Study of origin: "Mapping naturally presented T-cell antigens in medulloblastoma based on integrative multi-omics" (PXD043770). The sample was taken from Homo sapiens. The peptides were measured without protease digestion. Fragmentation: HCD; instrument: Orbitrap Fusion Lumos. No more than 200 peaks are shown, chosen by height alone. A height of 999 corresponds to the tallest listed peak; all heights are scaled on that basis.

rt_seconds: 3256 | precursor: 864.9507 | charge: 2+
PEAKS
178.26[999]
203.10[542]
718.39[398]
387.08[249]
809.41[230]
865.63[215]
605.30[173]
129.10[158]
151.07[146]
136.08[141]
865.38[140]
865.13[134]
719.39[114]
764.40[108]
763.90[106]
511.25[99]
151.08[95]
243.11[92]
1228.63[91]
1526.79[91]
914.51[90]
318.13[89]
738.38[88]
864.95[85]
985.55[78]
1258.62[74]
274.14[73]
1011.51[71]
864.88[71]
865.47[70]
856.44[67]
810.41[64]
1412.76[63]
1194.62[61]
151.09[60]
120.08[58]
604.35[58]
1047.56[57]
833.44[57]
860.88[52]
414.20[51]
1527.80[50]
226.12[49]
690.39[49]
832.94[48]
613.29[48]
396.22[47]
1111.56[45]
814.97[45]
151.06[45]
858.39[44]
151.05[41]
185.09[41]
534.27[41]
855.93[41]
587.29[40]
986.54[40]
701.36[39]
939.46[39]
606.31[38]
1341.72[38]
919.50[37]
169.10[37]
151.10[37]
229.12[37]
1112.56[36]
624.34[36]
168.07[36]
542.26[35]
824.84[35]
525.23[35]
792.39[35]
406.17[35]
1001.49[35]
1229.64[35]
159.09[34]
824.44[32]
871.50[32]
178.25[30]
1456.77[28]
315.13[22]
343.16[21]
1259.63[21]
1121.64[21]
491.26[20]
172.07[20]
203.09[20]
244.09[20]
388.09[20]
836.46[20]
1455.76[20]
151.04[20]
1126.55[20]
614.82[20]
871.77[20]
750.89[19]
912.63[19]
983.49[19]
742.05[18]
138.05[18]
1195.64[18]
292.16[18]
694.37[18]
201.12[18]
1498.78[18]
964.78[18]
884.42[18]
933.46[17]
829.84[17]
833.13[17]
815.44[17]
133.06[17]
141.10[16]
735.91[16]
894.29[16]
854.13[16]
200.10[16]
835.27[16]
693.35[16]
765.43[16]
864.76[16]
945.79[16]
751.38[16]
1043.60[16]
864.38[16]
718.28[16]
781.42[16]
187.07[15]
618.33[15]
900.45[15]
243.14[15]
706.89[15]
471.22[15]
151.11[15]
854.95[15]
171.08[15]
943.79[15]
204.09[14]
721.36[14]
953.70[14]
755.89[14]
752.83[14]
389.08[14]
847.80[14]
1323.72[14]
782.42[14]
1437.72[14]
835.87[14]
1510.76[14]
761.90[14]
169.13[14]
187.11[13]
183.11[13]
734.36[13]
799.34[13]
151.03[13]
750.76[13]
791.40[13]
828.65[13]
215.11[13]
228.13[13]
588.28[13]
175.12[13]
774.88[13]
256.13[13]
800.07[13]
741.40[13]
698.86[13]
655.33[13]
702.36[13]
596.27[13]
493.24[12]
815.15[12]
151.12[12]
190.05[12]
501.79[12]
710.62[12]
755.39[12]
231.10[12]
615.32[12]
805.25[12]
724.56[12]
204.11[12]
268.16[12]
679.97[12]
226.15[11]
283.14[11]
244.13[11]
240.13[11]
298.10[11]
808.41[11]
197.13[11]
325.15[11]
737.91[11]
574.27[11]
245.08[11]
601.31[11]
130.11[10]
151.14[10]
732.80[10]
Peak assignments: 203.10 = y2, 274.14 = y3, 1011.51 = y10, 1323.72 = y13, 172.07 = b2, 243.11 = b3, 406.17 = b4, 534.27 = b5, 605.30 = b6, 718.39 = b7, 815.44 = b8, 914.51 = b9, 985.55 = b10, 1228.63 = b12, 614.82 = b12(2+), 1341.72 = b13, 1455.76 = b14, 1526.79 = b15, 763.90 = b15(2+), 185.09 = y2-H2O, 256.13 = y3-H2O, 587.29 = b6-H2O, 588.28 = b6-NH3, 701.36 = b7-NH3, 755.39 = b15-NH3(2+), 215.11 = a3, 690.39 = a7, 856.44 = parent-NH3(2+), 864.95 = parent(2+), 268.16 = internal-PVA, 283.14 = internal-NAP, 315.13 = internal-AQD, 343.16 = internal-DLN, 396.22 = internal-PVAQ, 414.20 = internal-VAQD, 471.22 = internal-QDLN, 511.25 = internal-PVAQD, 624.34 = internal-PVAQDL, 136.08 = immonium Y, 204.11 = y2 M+1, 606.31 = b6 M+1, 615.32 = b12(2+) M+1, 702.36 = b7-NH3 M+1, 719.39 = b7 M+1, 755.89 = b15-NH3(2+) M+1, 764.40 = b15(2+) M+1, 1229.64 = b12 M+1, 1456.77 = b14 M+1, 1527.80 = b15 M+1
Putative IDs: {"NGAYKAIPVAQDLNAPS": "secure"}
PTMs: none; Elemental formula: C76H121N21O25; Theoretical neutral mass: 1727.8842 Da; Precursor mass error: +1.5 ppm; Backbone bonds with an ion: 13 of 16; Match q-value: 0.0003; From protein: Osteopontin (SPP1, P10451); Precursor neutral mass: 1727.887 Da; Order taken from the database: N1-G2, Q11-D12, P16-S17